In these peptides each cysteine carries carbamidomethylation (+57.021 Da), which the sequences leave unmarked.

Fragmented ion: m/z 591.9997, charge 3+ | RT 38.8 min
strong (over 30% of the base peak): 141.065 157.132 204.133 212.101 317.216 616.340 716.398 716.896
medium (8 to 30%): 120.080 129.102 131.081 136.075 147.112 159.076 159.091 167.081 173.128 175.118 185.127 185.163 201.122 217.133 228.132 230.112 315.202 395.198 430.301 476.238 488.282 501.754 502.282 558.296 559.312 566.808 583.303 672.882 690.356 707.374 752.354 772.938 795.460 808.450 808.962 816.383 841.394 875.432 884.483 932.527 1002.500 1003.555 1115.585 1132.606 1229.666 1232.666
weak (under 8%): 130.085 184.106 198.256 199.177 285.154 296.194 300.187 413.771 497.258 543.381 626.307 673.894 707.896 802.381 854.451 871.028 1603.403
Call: GTAISLVEAHDHLLLGK (prob. 0.99)
Chemical formula: C79H132N22O24
Mass error: -0.7 ppm
Explained intensity: 68%
Precursor neutral mass: 1772.977 Da
Order not fixed by the main ion series: G1-T2, D11-H12
Labelled peaks:
129.102 y1-H2O
130.085 y1-NH3
131.081 a2
141.065 b2-H2O
147.112 y1
157.132 AI-CO internal
159.076 b2
173.128 IS-CO internal
185.127 AI internal
201.122 IS internal
204.133 y2
212.101 b3-H2O
230.112 b3
300.187 y3-NH3
317.216 y3
430.301 y4
502.282 y9 2+
543.381 y5
558.296 y10-NH3 2+
566.808 y10 2+
616.340 y11 2+
672.882 y12 2+
716.398 y13 2+
716.896 y13 2+ isotope
772.938 y14 2+
795.460 y7
808.450 y15 2+
932.527 y8
1003.555 y9
1115.585 y10-NH3
1132.606 y10

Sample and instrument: The enzyme used for digestion was trypsin. Instrument and fragmentation method: Orbitrap Exploris 480, HCD.